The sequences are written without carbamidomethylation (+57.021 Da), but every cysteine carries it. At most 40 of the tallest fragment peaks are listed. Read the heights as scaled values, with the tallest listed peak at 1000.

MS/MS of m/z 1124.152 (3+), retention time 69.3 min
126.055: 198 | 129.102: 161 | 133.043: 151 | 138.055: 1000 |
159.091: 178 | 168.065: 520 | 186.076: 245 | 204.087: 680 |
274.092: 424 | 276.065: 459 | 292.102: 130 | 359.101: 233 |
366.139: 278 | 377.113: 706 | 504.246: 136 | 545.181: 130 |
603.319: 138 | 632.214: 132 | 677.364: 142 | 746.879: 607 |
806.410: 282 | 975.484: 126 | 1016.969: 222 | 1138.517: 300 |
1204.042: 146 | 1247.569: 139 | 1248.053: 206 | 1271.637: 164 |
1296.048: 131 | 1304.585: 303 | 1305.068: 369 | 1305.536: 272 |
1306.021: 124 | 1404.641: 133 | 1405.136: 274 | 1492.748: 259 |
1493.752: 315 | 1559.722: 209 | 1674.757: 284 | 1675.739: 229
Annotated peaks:
mz,ion
129.102,y1-H2O
133.043,a1
159.091,Imm-W
276.065,b2
359.101,b3-H2O
377.113,b3
545.181,b4-H2O
632.214,b5-H2O
677.364,y5
806.410,y6
1016.969,y18++
1138.517,y21++
1204.042,y22++
1247.569,y23++
1271.637,y11
1296.048,y24-NH3++
1304.585,y24++
1404.641,y26++
1405.136,y26++ isotope
1559.722,y13
1674.757,y14
Best match: CDTWSINSMGADGTTVDCQN[-17.0265]APTVEECLKK (very low)
Observed mass: 3369.434 Da

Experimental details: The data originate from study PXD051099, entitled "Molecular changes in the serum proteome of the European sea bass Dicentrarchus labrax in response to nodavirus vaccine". The sample is from Dicentrarchus labrax. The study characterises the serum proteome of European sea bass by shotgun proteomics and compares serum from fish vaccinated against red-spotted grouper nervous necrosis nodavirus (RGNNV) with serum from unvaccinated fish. Experimental condition: material: blood serum. Proteins were digested with trypsin. The instrument used was Orbitrap Exploris 480.